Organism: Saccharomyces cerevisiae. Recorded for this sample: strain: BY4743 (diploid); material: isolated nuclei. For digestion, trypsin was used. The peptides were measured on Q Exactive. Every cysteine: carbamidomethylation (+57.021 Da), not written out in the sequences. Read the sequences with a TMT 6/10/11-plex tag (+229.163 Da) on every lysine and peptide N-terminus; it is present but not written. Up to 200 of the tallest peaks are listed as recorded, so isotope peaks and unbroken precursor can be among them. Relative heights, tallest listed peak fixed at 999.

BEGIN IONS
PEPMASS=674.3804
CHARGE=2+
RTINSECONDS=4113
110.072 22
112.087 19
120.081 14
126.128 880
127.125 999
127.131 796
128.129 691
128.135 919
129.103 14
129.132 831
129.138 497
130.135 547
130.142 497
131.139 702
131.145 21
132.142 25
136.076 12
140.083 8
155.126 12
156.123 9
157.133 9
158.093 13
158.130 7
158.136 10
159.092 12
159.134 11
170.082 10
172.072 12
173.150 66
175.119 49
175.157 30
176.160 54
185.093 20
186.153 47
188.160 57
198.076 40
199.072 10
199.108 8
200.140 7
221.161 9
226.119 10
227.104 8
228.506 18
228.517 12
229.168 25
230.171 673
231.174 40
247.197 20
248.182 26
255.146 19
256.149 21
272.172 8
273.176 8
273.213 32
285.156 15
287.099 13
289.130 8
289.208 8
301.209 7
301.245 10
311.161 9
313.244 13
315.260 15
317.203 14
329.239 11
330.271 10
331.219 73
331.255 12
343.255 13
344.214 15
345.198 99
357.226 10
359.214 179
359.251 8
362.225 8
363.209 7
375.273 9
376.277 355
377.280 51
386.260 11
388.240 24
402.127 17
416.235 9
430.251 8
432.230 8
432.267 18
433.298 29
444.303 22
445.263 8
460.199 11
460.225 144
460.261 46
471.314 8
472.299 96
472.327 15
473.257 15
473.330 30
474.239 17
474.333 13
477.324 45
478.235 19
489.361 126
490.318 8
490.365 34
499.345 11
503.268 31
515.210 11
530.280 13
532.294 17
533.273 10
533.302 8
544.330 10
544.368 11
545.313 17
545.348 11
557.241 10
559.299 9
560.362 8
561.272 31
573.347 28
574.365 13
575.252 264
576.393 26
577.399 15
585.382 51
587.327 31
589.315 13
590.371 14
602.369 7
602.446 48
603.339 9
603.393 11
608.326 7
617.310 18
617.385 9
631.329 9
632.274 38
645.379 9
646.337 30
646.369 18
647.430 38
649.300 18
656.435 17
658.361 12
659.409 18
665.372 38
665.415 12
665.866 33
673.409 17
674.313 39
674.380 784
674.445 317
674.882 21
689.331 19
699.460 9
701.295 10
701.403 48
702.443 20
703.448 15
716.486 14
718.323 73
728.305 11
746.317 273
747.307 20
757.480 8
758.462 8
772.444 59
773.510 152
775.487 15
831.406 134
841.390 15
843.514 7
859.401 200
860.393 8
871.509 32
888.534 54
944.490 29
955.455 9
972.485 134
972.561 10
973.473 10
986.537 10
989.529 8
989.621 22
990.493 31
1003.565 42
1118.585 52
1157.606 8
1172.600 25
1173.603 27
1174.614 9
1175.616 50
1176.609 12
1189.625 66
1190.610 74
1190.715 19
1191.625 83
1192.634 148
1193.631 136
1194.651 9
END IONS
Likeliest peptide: DDDGNLIK
Conf.: 0.99
Calculated monoisotopic mass: 1346.7447 Da
Precursor error: +1.1 ppm
Bond coverage: 7 of 7
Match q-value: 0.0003
Protein's organism: Saccharomyces cerevisiae
Labelled peaks: 126.13 is reporter | 127.13 is reporter | 127.13 is reporter | 128.13 is reporter | 128.14 is reporter | 129.13 is reporter | 129.14 is reporter | 130.14 is reporter | 130.14 is reporter | 131.14 is reporter | 131.15 is reporter | 132.14 is reporter isotope | 230.17 is whole tag | 231.17 is whole tag isotope | 285.16 is int GNL | 287.10 is int DGN | 317.20 is a1 | 345.20 is b1 | 359.25 is y1-NH3 | 376.28 is y1 | 377.28 is y1 isotope | 402.13 is int DDGN | 432.23 is a2 | 460.23 is b2 | 489.36 is y2 | 490.37 is y2 isotope | 557.24 is b3-H2O | 575.25 is b3 | 602.45 is y3 | 632.27 is b4 | 665.37 is parent-H2O++ | 674.38 is parent++ | 674.88 is parent++ isotope | 699.46 is y4-NH3 | 716.49 is y4 | 718.32 is a5 | 728.31 is b5-H2O | 746.32 is b5 | 773.51 is y5 | 831.41 is a6 | 841.39 is b6-H2O | 859.40 is b6 | 871.51 is y6-NH3 | 888.53 is y6 | 944.49 is a7 | 955.46 is b7-NH3 | 972.49 is b7 | 986.54 is y7-NH3 | 1003.57 is y7